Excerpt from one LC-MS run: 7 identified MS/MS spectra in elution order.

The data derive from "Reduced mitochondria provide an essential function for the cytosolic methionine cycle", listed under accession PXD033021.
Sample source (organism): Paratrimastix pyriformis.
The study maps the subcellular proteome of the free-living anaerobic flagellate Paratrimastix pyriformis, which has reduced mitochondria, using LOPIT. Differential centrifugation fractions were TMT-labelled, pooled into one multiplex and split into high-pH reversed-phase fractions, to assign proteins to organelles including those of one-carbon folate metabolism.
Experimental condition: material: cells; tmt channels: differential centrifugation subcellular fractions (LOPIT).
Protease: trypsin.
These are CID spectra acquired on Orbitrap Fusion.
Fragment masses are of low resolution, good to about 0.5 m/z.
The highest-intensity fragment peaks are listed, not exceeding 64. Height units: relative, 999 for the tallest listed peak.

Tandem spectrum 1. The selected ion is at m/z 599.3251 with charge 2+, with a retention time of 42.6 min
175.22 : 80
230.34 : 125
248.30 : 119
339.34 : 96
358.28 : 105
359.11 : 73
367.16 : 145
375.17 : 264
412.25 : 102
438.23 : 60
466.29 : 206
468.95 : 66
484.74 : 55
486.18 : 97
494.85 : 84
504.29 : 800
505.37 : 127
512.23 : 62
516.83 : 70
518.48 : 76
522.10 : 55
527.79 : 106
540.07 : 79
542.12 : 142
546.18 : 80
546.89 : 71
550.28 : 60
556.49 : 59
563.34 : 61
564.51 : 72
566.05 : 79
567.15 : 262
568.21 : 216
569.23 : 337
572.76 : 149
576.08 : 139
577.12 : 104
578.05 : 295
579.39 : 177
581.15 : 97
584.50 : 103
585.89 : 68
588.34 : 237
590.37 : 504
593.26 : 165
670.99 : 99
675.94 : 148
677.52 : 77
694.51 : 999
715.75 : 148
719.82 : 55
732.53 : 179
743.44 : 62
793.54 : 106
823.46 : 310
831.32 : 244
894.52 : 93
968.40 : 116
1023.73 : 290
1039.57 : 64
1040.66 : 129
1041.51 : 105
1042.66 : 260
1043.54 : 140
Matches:
1) [TMT6plex]-HVLDEAER, probability 0.99
Modifications: a TMT 6/10/11-plex tag on the N-terminus | Intensity explained: 46% | Protein's organism: Paratrimastix pyriformis | Order not shown by the fragments: none
Peak assignments: {"175.22": "y1", "339.34": "a1", "367.16": "b1", "375.17": "y3", "438.23": "a2", "466.29": "b2", "486.18": "y4-H2O", "504.29": "y4", "505.37": "y4 isotope", "579.39": "b3", "590.37": "parent-H2O(2+)", "694.51": "b4", "732.53": "y6", "823.46": "b5", "831.32": "y7", "894.52": "b6", "1023.73": "b7"}

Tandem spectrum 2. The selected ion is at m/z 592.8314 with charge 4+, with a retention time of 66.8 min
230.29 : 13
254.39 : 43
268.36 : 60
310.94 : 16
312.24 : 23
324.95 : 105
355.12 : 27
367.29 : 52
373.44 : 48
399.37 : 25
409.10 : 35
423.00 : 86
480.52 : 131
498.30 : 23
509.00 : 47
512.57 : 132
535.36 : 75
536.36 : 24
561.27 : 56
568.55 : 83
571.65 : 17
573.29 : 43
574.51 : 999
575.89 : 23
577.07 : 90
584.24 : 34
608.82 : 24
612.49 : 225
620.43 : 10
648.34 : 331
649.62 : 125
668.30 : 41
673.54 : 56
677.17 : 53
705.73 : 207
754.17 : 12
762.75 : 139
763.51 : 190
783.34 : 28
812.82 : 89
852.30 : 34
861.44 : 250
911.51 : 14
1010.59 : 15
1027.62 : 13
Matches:
1) [TMT6plex]-HPALPVDGEAEPEAPPK[TMT6plex]R, probability 0.99
Modifications: a TMT 6/10/11-plex tag on the N-terminus and a TMT 6/10/11-plex tag on K17 | Intensity explained: 78% | Protein's organism: Paratrimastix pyriformis | Order not shown by the fragments: P2-A3, P12-E13, A14-R18
Peak assignments: {"268.36": "b3(2+)", "324.95": "b4(2+)", "367.29": "b1", "373.44": "b5(2+)", "399.37": "y5(2+)", "423.00": "b6(2+)", "480.52": "b7(2+)", "512.57": "y7(2+)", "535.36": "b3", "536.36": "b3 isotope", "573.29": "b9(2+)", "574.51": "y14(3+)", "577.07": "y8(2+)", "608.82": "b10(2+)", "612.49": "y9(2+) or y3-NH3", "648.34": "b4", "673.54": "b11(2+)", "677.17": "y10(2+)", "705.73": "y11(2+)", "762.75": "y12(2+)", "812.82": "y13(2+) or b14-H2O(2+)", "861.44": "y14(2+) or b15-H2O(2+)"}

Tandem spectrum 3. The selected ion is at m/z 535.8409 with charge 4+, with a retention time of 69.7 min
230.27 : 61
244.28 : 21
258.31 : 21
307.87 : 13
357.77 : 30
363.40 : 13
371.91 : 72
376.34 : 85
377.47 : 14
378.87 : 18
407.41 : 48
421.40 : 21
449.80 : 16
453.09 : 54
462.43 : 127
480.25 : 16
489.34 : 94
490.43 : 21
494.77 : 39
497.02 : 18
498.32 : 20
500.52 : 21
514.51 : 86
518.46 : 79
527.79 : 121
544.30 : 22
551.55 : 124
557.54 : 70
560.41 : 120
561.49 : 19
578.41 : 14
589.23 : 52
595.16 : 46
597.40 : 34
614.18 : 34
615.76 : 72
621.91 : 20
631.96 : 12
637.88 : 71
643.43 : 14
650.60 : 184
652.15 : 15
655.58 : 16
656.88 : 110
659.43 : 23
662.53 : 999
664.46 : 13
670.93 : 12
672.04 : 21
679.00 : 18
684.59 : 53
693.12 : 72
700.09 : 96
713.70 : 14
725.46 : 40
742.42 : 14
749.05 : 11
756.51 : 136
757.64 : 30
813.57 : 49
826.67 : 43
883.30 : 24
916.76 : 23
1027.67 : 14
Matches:
1) [TMT6plex]-REVQVGEK[TMT6plex]PVAIK[TMT6plex], probability 0.99
Modifications: a TMT 6/10/11-plex tag on the N-terminus, a TMT 6/10/11-plex tag on K8 and a TMT 6/10/11-plex tag on K13 | Intensity explained: 42% | Protein's organism: Paratrimastix pyriformis | Order not shown by the fragments: R1-E2, V3-Q4
Peak assignments: {"258.31": "b2(2+)", "376.34": "y1", "377.47": "y1 isotope", "421.40": "b5(2+)", "462.43": "b8(3+)", "489.34": "y2", "490.43": "y2 isotope", "498.32": "b2-NH3", "514.51": "b7(2+)", "527.79": "b10(3+)", "551.55": "b11(3+)", "557.54": "y6(2+)", "560.41": "y3", "561.49": "y3 isotope", "597.40": "b3-NH3", "621.91": "y7(2+)", "650.60": "y8(2+)", "659.43": "y4", "693.12": "b8(2+)", "700.09": "y9(2+)", "725.46": "b4-NH3", "756.51": "y5", "757.64": "y5 isotope", "826.67": "b11(2+)", "883.30": "b12(2+)"}

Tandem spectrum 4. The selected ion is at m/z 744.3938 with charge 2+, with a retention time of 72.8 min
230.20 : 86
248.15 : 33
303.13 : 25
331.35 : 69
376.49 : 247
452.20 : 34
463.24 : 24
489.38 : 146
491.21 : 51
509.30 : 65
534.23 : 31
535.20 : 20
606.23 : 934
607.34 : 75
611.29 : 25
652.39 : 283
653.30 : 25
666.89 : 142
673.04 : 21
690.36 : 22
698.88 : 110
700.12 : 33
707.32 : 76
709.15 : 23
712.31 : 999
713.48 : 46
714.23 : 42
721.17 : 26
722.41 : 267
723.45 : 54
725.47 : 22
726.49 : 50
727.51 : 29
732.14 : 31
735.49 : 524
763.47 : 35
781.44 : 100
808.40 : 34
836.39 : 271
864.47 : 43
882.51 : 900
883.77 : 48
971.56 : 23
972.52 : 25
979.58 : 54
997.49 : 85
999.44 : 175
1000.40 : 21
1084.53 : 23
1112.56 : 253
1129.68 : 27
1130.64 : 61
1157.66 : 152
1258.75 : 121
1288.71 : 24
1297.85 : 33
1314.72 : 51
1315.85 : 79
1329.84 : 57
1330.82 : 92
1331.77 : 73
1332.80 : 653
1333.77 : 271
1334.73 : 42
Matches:
1) [TMT6plex]-TC[Carbamidomethyl]DTEYLK[TMT6plex], probability 0.99
Modifications: a TMT 6/10/11-plex tag on the N-terminus, carbamidomethylation on C2 and a TMT 6/10/11-plex tag on K8 | Intensity explained: 51% | Protein's organism: Paratrimastix pyriformis | Order not shown by the fragments: none
Peak assignments: {"303.13": "a1", "331.35": "b1", "463.24": "a2", "489.38": "y2", "491.21": "b2", "606.23": "b3", "607.34": "b3 isotope", "652.39": "y3", "653.30": "y3 isotope", "707.32": "b4", "735.49": "parent-H2O(2+)", "763.47": "y4-H2O", "781.44": "y4", "808.40": "a5", "836.39": "b5", "864.47": "y5-H2O", "882.51": "y5", "979.58": "y6-H2O", "997.49": "y6", "999.44": "b6", "1000.40": "b6 isotope", "1084.53": "a7", "1112.56": "b7", "1157.66": "y7"}

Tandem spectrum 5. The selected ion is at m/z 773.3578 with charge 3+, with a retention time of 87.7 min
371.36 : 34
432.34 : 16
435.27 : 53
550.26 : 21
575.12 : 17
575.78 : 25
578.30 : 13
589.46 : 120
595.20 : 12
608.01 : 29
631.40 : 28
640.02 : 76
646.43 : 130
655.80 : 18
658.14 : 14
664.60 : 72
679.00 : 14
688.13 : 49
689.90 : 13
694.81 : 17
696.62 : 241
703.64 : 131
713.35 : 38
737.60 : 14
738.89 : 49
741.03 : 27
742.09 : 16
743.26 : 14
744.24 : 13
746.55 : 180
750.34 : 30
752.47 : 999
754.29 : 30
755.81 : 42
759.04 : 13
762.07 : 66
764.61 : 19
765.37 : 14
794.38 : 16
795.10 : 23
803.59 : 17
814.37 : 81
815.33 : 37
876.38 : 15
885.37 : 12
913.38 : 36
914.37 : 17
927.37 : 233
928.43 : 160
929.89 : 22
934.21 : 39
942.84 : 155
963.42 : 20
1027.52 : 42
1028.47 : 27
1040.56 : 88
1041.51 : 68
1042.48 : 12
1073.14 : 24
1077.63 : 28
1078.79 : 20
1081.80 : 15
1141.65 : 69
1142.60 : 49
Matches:
1) [TMT6plex]-MAYC[Carbamidomethyl]GDLHNNVTYDLM[Oxidation]R, probability 0.99
Modifications: a TMT 6/10/11-plex tag on the N-terminus, carbamidomethylation on C4 and oxidation on M16 | Intensity explained: 71% | Protein's organism: Paratrimastix pyriformis | Order not shown by the fragments: M1-D6, L15-R17
Peak assignments: {"435.27": "y3", "550.26": "y4", "589.46": "b8(2+)", "640.02": "y10(2+)", "646.43": "b9(2+)", "696.62": "y11(2+)", "703.64": "b10(2+)", "713.35": "y5", "752.47": "b11(2+)", "814.37": "y6", "815.33": "y6 isotope", "913.38": "y7", "914.37": "y7 isotope", "927.37": "b6", "928.43": "b6 isotope", "942.84": "b14(2+)", "1027.52": "y8", "1028.47": "y8 isotope", "1040.56": "b7", "1041.51": "b7 isotope", "1141.65": "y9", "1142.60": "y9 isotope"}

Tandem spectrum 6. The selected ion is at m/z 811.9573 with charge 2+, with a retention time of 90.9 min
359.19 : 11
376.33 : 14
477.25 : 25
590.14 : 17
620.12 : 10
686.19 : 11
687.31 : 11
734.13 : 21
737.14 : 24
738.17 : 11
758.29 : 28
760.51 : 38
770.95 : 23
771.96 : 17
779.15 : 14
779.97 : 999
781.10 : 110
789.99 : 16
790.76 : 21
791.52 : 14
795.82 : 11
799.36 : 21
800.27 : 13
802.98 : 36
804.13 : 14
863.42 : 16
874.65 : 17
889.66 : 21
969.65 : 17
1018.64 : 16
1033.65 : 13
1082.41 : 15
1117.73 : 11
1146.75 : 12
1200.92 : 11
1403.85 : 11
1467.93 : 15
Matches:
1) [TMT6plex]-EM[Oxidation]VEEGLITK[TMT6plex], probability 0.90
Modifications: a TMT 6/10/11-plex tag on the N-terminus, oxidation on M2 and a TMT 6/10/11-plex tag on K10 | Intensity explained: 8% | Order not shown by the fragments: E1-E4, G6-I8, T9-K10
Peak assignments: {"477.25": "y2", "734.13": "b4", "760.51": "y5", "802.98": "parent-H2O(2+)", "889.66": "y6"}

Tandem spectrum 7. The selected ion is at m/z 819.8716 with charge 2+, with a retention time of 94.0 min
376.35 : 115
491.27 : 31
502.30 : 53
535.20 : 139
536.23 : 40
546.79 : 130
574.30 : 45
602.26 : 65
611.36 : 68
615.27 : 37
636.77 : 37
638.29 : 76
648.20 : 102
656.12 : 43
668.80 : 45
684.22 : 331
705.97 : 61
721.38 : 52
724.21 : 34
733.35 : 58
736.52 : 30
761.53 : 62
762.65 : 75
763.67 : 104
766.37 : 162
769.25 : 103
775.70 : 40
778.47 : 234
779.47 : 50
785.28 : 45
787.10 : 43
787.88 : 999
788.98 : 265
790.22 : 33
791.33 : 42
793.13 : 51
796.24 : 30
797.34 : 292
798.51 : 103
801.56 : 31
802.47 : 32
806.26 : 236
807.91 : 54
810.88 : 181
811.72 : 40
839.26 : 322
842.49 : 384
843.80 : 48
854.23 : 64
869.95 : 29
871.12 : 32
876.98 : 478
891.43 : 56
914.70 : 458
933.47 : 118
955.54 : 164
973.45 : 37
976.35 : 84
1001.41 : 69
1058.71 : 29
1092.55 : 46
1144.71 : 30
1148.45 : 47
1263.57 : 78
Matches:
1) [Acetyl]-MEDEHLGFM[Oxidation]DK[TMT6plex], probability 0.99
Modifications: acetylation on the N-terminus, oxidation on M9 and a TMT 6/10/11-plex tag on K11 | Intensity explained: 31% | Protein's organism: Paratrimastix pyriformis | Order not shown by the fragments: none
Peak assignments: {"376.35": "y1", "491.27": "y2", "546.79": "y7(2+)", "611.36": "y8(2+)", "638.29": "y3", "668.80": "y9(2+)", "684.22": "b5", "733.35": "y10(2+)", "797.34": "b6", "798.51": "b6 isotope", "810.88": "parent-H2O(2+)", "842.49": "y5", "854.23": "b7", "955.54": "y6", "973.45": "a8", "1001.41": "b8", "1092.55": "y7", "1148.45": "b9", "1263.57": "b10"}